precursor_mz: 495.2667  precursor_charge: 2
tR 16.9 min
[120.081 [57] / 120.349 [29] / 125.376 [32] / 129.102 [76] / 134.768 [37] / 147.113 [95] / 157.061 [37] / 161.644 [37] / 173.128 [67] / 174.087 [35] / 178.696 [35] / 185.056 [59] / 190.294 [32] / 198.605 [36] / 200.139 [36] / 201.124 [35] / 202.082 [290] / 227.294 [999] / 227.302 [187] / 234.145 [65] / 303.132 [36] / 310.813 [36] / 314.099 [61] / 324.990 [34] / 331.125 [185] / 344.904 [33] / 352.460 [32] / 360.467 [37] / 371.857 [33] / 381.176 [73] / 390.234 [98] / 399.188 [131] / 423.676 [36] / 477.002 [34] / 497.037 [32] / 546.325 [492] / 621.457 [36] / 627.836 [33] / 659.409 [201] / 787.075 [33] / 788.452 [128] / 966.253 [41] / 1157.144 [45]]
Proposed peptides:
- SNEIGVGVSK (0.99)
Elemental formula: C41H72N12O16
Precursor error: -0.1 ppm
Intensity explained: 44%
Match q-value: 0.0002
Taxon: Homo sapiens
Assignments:
[120.081 [57] "?" / 120.349 [29] "?" / 125.376 [32] "?" / 129.102 [76] "y1-H2O" / 134.768 [37] "?" / 147.113 [95] "y1" / 157.061 [37] "?" / 161.644 [37] "?" / 173.128 [67] "?" / 174.087 [35] "a2" / 178.696 [35] "?" / 185.056 [59] "b2-NH3" / 190.294 [32] "?" / 198.605 [36] "?" / 200.139 [36] "?" / 201.124 [35] "?" / 202.082 [290] "b2" / 227.294 [999] "?" / 227.302 [187] "?" / 234.145 [65] "y2" / 303.132 [36] "a3" / 310.813 [36] "?" / 314.099 [61] "b3-NH3" / 324.990 [34] "?" / 331.125 [185] "b3" / 344.904 [33] "?" / 352.460 [32] "?" / 360.467 [37] "?" / 371.857 [33] "?" / 381.176 [73] "?" / 390.234 [98] "y4" / 399.188 [131] "?" / 423.676 [36] "?" / 477.002 [34] "?" / 497.037 [32] "?" / 546.325 [492] "y6" / 621.457 [36] "?" / 627.836 [33] "?" / 659.409 [201] "y7" / 787.075 [33] "?" / 788.452 [128] "y8" / 966.253 [41] "?" / 1157.144 [45] "?"]

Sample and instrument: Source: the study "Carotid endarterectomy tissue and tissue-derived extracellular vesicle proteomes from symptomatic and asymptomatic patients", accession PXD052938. The sample material stems from Homo sapiens. The digestion used trypsin. Fragmentation: HCD; instrument: Orbitrap Exploris 480.